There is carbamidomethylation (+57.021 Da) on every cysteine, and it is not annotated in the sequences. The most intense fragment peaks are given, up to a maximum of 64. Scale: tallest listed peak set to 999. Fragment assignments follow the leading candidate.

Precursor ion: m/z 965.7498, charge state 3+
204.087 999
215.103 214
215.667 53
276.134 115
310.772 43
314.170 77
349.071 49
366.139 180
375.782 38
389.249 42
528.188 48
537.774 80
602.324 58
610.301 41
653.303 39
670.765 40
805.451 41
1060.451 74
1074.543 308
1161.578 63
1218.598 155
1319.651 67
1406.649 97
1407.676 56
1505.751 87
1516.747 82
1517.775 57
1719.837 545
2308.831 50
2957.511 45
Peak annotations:
mz,ion
389.249,y3 +TIR
602.324,y12^2
215.103,b2 +DV
314.170,b3 +V
204.087,ox HexNAc
366.139,ox HexHexNAc
528.188,ox Hex2HexNAc
1516.747,Y0
1719.837,Y1
1517.775,Y0 iso1
Top hit: DVVSTGSPGDN(+1378.48)VTIR (confidence 90%)
Modifications: an N-glycan of composition HexNAc2Hex6 on N11; Error: -0.4 ppm; Bonds covered: 3 of 14; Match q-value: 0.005; From protein: laccase (lac1, Q1W6B1); Order not shown by the fragments: D1-V2, S4-V12, T13-R15

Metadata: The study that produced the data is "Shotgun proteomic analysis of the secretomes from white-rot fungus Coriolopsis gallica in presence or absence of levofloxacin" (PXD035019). Source species: Coriolopsis gallica. Digested with trypsin. The instrument in this experiment was Q Exactive HF.